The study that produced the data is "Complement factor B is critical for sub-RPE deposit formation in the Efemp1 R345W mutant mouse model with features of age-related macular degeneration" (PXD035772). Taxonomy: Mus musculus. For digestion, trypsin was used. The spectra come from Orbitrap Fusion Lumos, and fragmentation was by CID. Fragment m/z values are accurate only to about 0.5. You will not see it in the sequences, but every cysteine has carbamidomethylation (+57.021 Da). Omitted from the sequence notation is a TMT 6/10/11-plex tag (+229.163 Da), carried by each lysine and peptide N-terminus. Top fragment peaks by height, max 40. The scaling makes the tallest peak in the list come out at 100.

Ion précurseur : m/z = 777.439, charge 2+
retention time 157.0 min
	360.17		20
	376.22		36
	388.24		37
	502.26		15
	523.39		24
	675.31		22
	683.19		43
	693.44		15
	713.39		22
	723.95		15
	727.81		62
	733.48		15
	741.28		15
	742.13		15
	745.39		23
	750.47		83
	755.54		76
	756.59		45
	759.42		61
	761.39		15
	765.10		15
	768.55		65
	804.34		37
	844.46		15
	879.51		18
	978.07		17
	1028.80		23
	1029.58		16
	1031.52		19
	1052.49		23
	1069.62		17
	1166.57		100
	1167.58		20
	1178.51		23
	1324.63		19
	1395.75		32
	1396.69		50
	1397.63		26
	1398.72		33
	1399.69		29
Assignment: GTPW(kyn)EGGLFK, highly likely
Calculated monoisotopic mass: 1552.8655 Da | Matched intensity: 46% | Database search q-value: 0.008 | Taxon: Mus musculus | Precursor neutral mass: 1552.863 Da
Peak labels: y1 376.22, y2 523.39, y4 693.44, y5 750.47, y6 879.51, y7 1069.62, y8 1166.57, b2 388.24, b4 675.31, b5 804.34, b8 1031.52, b9 1178.51, y5-NH3 733.48, y7-NH3 1052.49, a2 360.17, prec-H2O 2+ 768.55, y8 isotope 1167.58